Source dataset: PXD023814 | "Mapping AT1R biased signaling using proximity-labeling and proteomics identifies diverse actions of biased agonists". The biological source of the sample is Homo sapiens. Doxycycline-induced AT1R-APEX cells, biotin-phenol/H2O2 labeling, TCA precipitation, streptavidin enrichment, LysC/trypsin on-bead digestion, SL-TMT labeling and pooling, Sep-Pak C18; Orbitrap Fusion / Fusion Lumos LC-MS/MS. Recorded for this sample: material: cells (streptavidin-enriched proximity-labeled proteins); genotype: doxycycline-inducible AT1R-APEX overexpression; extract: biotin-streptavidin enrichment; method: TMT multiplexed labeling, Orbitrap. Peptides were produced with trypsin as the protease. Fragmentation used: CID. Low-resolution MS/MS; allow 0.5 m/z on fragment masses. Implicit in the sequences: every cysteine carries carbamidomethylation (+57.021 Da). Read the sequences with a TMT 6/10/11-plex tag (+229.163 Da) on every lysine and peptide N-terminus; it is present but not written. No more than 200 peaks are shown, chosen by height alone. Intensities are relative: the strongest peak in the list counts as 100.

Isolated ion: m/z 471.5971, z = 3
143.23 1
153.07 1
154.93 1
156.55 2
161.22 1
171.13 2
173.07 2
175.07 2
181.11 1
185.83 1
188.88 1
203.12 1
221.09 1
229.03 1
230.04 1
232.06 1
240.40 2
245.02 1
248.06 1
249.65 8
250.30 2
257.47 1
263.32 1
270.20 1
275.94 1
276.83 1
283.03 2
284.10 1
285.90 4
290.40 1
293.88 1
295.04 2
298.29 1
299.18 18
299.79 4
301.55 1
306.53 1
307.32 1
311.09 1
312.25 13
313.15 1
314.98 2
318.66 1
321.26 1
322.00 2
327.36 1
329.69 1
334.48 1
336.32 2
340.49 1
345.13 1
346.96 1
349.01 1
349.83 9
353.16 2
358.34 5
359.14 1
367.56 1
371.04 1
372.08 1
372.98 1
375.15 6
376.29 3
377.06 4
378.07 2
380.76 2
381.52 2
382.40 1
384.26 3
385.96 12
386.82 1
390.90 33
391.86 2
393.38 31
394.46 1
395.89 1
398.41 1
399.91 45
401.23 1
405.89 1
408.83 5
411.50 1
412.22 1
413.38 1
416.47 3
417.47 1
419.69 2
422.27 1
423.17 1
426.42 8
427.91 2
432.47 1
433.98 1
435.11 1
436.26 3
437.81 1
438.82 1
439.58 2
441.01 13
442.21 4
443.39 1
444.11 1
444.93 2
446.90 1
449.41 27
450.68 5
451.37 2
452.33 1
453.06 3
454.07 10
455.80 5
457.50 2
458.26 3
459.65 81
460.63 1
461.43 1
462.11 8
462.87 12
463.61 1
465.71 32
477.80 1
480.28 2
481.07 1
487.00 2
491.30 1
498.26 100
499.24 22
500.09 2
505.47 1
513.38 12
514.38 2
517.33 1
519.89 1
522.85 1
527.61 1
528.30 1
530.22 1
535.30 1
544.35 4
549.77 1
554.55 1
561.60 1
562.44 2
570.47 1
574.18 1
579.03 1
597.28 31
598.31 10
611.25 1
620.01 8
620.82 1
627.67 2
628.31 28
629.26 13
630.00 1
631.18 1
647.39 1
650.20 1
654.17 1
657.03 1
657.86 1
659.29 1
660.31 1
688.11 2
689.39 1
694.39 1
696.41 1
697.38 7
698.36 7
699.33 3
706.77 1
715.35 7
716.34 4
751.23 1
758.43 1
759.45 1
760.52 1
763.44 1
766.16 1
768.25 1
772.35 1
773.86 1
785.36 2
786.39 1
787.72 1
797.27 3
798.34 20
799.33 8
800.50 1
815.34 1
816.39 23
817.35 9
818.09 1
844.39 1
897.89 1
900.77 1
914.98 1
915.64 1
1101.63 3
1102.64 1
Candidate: GIIDSTVGEHR
Confidence: secure
PTMs: only the fixed ones; Theoretical neutral mass: 1411.7622 Da; Precursor mass error: +5.1 ppm; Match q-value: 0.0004; From protein: Plasma membrane calcium-transporting ATPase 4 (ATP2B4, P23634); Protein positions: 767-777; Protein's organism: Homo sapiens; Observed mass: 1411.769 Da; Residues whose order the peaks leave open: G1-I3
Interpreted peaks: 175.07 -> y1, 249.65 -> y4^2, 299.18 -> y5^2, 312.25 -> y2, 349.83 -> y6^2, 358.34 -> b5^2, 393.38 -> y7^2, 399.91 -> b6-H2O^2, 408.83 -> b6^2, 441.01 -> y3, 449.41 -> b7-H2O^2, 450.68 -> y8^2, 458.26 -> b7^2, 465.71 -> precursor-H2O^3, 498.26 -> y4, 499.24 -> y4 isotope, 513.38 -> b3, 514.38 -> b3 isotope, 597.28 -> y5, 598.31 -> y5 isotope, 620.01 -> b10^2, 628.31 -> b4, 629.26 -> b4 isotope, 697.38 -> b5-H2O, 698.36 -> y6, 699.33 -> y6 isotope, 715.35 -> b5, 716.34 -> b5 isotope, 785.36 -> y7, 786.39 -> y7 isotope, 798.34 -> b6-H2O, 799.33 -> b6-H2O isotope, 816.39 -> b6, 817.35 -> b6 isotope, 1101.63 -> b9, 1102.64 -> b9 isotope